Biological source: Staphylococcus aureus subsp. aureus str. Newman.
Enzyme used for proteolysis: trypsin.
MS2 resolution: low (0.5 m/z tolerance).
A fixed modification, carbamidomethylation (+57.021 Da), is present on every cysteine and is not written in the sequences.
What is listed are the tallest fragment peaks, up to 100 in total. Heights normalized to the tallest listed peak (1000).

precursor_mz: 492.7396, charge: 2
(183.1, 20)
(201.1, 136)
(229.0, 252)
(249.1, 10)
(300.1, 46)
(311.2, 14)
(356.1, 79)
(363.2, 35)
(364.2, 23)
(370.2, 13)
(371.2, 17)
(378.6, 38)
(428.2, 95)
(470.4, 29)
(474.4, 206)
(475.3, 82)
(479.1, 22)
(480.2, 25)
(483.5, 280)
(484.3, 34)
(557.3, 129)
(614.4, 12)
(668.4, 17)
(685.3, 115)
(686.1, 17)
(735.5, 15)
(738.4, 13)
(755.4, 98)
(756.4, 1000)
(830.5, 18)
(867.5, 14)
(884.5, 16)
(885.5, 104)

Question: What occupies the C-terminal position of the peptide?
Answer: Lysine, K.

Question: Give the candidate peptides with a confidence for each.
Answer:
* VEAQEGSEK[+8.0142] (99%)

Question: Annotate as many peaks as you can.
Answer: {"371.2": "y3", "685.3": "y6", "756.4": "y7", "378.6": "y7 2+", "885.5": "y8", "229.0": "b2", "300.1": "b3", "738.4": "y7-H2O", "201.1": "a2", "428.2": "y4 or b4", "557.3": "y5 or b5", "483.5": "parent-H2O 2+"}